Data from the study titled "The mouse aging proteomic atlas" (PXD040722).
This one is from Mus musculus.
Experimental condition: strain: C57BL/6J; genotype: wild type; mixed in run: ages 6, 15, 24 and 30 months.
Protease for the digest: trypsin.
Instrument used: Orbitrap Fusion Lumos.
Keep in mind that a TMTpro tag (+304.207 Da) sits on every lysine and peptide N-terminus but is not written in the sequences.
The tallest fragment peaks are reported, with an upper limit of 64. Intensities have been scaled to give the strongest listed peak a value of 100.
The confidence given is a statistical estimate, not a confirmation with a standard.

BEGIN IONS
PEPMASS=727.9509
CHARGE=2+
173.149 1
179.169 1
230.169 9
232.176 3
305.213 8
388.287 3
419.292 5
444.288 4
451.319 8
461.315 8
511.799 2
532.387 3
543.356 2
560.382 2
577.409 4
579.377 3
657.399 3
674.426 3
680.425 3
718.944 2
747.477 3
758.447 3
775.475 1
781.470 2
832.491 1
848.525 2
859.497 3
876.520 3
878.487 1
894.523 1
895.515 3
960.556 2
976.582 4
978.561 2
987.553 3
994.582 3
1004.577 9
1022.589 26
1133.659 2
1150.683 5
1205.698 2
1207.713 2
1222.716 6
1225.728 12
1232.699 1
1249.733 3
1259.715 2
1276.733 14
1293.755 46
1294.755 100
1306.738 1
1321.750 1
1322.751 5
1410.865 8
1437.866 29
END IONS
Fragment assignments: 451.32 (y1 +K), 579.38 (y2 +Q), 680.43 (y3 +T), 781.47 (y4 +T), 895.52 (y5 +N), 994.58 (y6 +V), 461.32 (b1 +R), 560.38 (b2 +V), 674.43 (b3 +N), 775.48 (b4 +T), 876.52 (b5 +T), 1004.58 (b6 +Q), 878.49 (y5-17), 543.36 (b2-17), 657.40 (b3-17), 758.45 (b4-17), 859.50 (b5-17), 987.55 (b6-17), 532.39 (a2), 747.48 (a4), 848.53 (a5), 976.58 (a6), 718.94 (precursor-18(2+)), 305.21 (cleaved tag)
Candidate: RVNTTQK
Estimated confidence: 99%
Elemental formula: C50[13C]14H113N15[15N]4O18; Theoretical neutral mass: 1453.8862 Da; Error: +0.7 ppm; Intensity explained: 22%; Bond coverage: 6 of 6; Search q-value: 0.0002; Species: Mus musculus; Order not shown by the fragments: none